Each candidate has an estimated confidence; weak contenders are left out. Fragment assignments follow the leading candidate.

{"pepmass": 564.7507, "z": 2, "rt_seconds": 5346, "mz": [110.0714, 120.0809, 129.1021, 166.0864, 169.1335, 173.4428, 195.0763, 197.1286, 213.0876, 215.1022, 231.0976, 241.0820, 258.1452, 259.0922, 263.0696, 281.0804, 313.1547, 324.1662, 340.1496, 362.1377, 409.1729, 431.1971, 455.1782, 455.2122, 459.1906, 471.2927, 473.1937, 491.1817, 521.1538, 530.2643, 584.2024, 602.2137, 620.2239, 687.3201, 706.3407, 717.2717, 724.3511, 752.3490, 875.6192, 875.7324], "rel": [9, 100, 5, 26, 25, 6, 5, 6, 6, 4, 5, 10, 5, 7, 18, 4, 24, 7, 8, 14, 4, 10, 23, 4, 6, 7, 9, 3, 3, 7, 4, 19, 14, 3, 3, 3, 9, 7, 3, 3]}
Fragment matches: y1 +F = 166.0864; y2 +F = 313.1547; b2 +EE = 259.0922; b5 +VDM(ox) = 620.2239; b6 +P = 717.2717; b2-H2O = 241.0820; b3-H2O = 340.1496; b4-H2O = 455.1782; b5-H2O = 602.2137; b7-CH4SO = 752.3490; a2 = 231.0976; PV-CO internal = 169.1335; PV internal = 197.1286; VD internal = 215.1022; DM(ox) internal = 263.0696; VDM(ox) internal = 362.1377; VDM(ox)P internal = 459.1906; EVDM(ox) internal = 491.1817; imm F = 120.0809
Suggested sequence: EEVDM(ox)PVFF, 99%
Calculated monoisotopic mass: 1127.4845 Da; Intensity explained: 74%; Cleavages seen: 5 of 8; Source protein: Cytochrome c oxidase assembly protein COX11, mitochondrial (COX11, Q9Y6N1); Position in protein: 229-237; Taxon: Homo sapiens; Neutral mass: 1127.487 Da; Residues whose order the peaks leave open: V3-M5

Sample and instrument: Organism of origin: Homo sapiens. Note that the peptides were measured with no protease digestion. The spectra were recorded on Orbitrap Fusion.